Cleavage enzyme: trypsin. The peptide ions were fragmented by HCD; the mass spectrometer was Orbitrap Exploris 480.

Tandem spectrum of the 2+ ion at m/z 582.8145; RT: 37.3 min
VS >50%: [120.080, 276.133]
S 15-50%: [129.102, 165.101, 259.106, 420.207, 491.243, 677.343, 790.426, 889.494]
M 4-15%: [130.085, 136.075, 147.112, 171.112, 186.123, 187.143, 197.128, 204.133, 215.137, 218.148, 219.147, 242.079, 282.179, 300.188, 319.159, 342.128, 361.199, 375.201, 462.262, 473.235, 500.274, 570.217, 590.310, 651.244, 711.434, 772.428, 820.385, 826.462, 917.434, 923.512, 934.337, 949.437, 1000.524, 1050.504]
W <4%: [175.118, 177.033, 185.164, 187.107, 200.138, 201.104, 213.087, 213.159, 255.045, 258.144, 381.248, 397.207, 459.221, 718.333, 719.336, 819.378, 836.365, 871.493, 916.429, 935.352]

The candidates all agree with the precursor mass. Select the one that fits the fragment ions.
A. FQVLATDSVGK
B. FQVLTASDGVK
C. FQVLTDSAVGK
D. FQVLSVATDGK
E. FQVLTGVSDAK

Final answer: D, FQVLSVATDGK. b and y ion matches: 7 for A, 6 for B, 7 for C, 11 for D and 8 for E.

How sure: very high, 99%
Annotation:
y1+ 147.112
y2+ 204.133
y3+ 319.159
y4+ 420.207
y5+ 491.243
y6+ 590.310
y7+ 677.343
y8+ 790.426
y9+ 889.494
b2+ 276.133
b3+ 375.201
y1-H2O+ 129.102
y1-NH3+ 130.085
y2-H2O+ 186.123
y2-NH3+ 187.107
y5-H2O+ 473.235
y10-H2O++ 500.274
b2-NH3+ 259.106
int(VA) 171.112
int(VL-CO) 185.164
int(VL) 213.159
int(SVA) 258.144
int(VLS-H2O) 282.179
int(VLS) 300.188
immonium F 120.080